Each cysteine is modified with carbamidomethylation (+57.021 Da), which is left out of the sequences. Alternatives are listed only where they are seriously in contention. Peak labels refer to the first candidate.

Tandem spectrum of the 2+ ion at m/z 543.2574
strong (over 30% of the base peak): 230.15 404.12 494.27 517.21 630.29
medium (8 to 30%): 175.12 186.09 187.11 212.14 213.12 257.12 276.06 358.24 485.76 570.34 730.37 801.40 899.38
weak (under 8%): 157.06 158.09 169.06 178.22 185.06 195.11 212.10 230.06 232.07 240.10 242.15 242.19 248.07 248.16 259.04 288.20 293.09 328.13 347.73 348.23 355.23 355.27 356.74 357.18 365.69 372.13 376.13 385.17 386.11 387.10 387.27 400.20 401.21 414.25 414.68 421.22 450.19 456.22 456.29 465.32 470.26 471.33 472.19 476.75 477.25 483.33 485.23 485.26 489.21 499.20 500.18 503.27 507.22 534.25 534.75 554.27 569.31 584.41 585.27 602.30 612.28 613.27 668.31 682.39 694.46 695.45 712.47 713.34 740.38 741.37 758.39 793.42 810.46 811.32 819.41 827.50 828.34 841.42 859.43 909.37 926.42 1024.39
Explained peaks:
| m/z | ion |
|---|---|
| 328.13 | y2+ +T(+79.97)K |
| 456.22 | y3+ +K |
| 569.31 | y4+ +I |
| 682.39 | y5+ +L |
| 276.06 | b2+ +CD |
| 404.12 | b3+ +Q |
| 517.21 | b4+ +L |
| 630.29 | b5+ +I |
| 758.39 | b6+ +K |
| 230.15 | y2-H3PO4+ |
| 358.24 | y3-H3PO4+ |
| 471.33 | y4-H3PO4+ |
| 584.41 | y5-H3PO4+ |
| 712.47 | y6-H3PO4+ |
| 793.42 | y6-NH3+ |
| 356.74 | y6-H3PO4++ |
| 827.50 | y7-H3PO4+ |
| 414.25 | y7-H3PO4++ |
| 386.11 | b3-H2O+ |
| 387.10 | b3-NH3+ |
| 499.20 | b4-H2O+ |
| 500.18 | b4-NH3+ |
| 612.28 | b5-H2O+ |
| 613.27 | b5-NH3+ |
| 740.38 | b6-H2O+ |
| 841.42 | b7-H3PO4+ |
| 421.22 | b7-H3PO4++ |
| 248.07 | a2+ |
| 376.13 | a3+ |
| 489.21 | a4+ |
| 602.30 | a5+ |
| 494.27 | precursor-H3PO4++ |
| 534.25 | precursor-H2O++ |
| 534.75 | precursor-NH3++ |
| 242.15 | int QL |
| 242.19 | int IK |
| 355.23 | int QLI |
| 355.27 | int LIK |
| 357.18 | int DQL |
| 470.26 | int DQLI |
| 483.33 | int QLIK |
| 741.37 | b6-H2O+ 13C |
Peptide: CDQLIKT(+79.97)K
Confidence: almost certain
Formula: C42H77N12O17PS; Calculated monoisotopic mass: 1084.4988 Da; Mass error: +1.3 ppm; Precursor neutral mass: 1084.500 Da

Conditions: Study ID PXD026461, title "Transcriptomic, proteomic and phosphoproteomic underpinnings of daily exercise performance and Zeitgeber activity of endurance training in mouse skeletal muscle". Origin (species): Mus musculus. The study asks how exercise at different times of day affects endurance capacity and signaling in mouse skeletal muscle, and whether timed voluntary wheel running resets the circadian clock. Muscle from mice exercised at different daytimes was profiled by transcriptomics, TMT proteomics and phosphoproteomics.